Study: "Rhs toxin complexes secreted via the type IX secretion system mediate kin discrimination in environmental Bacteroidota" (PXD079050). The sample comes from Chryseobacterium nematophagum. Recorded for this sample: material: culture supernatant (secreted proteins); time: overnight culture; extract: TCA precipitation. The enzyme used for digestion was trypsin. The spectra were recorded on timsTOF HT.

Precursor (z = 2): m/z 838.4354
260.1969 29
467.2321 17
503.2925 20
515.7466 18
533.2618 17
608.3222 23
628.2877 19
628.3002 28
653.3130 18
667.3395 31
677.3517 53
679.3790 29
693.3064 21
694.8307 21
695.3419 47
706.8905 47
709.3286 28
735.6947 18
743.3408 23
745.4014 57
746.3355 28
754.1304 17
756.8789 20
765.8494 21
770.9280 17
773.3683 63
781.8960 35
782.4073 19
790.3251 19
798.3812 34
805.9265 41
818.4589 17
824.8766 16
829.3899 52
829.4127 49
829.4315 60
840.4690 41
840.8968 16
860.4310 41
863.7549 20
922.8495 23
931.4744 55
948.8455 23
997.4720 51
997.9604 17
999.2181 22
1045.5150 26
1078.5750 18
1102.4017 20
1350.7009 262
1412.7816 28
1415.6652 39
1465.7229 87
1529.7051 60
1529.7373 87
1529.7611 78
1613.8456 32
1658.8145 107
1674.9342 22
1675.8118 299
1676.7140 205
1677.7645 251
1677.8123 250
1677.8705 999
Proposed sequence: LPDPQKHDNQGWIK
Posterior probability: 0.99
Formula: C75H114N22O22
Precursor error: +5.0 ppm
Protein match: Cytochrome C (D1631_04240, A0A3M7TCC1)
Position in protein: 53-66
Precursor neutral mass: 1674.856 Da
Order taken from the database: P4-K6, G11-W12
Fragment annotation: y(2) 260.1969 | y(4) 503.2925 | y(6) 745.4014 | y(7) 860.4310 | y(8) 997.4720 | y(11) 1350.7009 | y(12) 1465.7229 | y(13)++ 781.8960 | b(6) 679.3790 | b(8) 931.4744 | b(9) 1045.5150 | b(13) 1529.7611 | y(11)-NH3++ 667.3395 | y(13)-NH3++ 773.3683 | b(5)-H2O 533.2618 | b(13)-NH3++ 756.8789 | p-H2O++ 829.4315